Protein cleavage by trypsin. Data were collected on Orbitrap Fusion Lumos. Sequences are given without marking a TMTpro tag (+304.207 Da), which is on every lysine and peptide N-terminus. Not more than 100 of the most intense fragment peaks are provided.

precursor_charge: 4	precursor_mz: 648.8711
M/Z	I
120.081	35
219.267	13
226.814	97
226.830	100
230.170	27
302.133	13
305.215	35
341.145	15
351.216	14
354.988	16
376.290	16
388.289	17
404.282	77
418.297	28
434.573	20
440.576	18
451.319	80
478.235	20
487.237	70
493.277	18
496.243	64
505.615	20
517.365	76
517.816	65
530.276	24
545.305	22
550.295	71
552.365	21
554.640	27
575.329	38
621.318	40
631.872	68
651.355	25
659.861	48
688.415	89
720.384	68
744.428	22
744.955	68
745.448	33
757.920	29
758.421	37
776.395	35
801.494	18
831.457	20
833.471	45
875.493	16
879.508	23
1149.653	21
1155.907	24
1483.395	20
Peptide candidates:
1. GMGPENTLILIDGKPVSSR	secure, 99%
Mods: only the fixed ones
Elemental formula: C101[13C]14H196N26[15N]4O34S
Monoisotopic mass: 2591.4602 Da
Matched intensity: 31%
Bond coverage: 11 of 18
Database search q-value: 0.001
Observed mass: 2591.455 Da
Residues the ladder does not order: P4-E5, N6-T7, G13-K14, P15-R19
Identified fragments:
ion	m/z
cleaved tag	305.215
int. PEN	341.145
b2	493.277
y7++	517.816
y5	545.305
b3	550.295
y8++	575.329
y9++	631.872
y10++	688.415
y18+++	744.428
y11++	744.955
b5	776.395
y12++	801.494
y8	1149.653